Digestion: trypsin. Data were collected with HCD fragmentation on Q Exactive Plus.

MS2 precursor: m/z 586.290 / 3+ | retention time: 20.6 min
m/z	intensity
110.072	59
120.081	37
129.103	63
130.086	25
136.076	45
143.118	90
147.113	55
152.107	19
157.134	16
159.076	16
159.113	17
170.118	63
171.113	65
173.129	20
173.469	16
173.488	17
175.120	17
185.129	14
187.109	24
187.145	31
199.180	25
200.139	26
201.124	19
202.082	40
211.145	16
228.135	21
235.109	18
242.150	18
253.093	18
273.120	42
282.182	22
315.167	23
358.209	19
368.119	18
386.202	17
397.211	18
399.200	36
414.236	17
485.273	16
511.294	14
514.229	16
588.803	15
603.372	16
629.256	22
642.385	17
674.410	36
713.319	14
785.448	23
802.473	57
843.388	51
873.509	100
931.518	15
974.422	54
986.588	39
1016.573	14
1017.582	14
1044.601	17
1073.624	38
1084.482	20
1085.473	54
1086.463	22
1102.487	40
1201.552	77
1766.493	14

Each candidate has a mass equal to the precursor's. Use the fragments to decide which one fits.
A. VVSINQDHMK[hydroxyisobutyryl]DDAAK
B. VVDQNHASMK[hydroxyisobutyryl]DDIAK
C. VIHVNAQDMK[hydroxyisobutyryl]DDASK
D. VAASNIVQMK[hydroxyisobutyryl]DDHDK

D, sequence VAASNIVQMK[hydroxyisobutyryl]DDHDK. Matched fragment ions of the b and y series: 1 for A, 1 for B, 1 for C and 10 for D.

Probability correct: 0.90
Labelled peaks: {"a2": 143.118, "y9": 1201.552, "b2": 171.113, "y1-H2O": 129.103, "imm(H)": 110.072, "y1": 147.113, "y7": 974.422, "y6": 843.388, "ASN internal": 273.120, "y8": 1102.487, "y3": 399.200, "y1-NH3": 130.086, "SNI internal": 315.167, "y5": 629.256, "y8-H2O": 1084.482, "b3": 242.150, "DDH internal": 368.119, "ASNI internal": 386.202, "SNIV internal": 414.236, "y4": 514.229}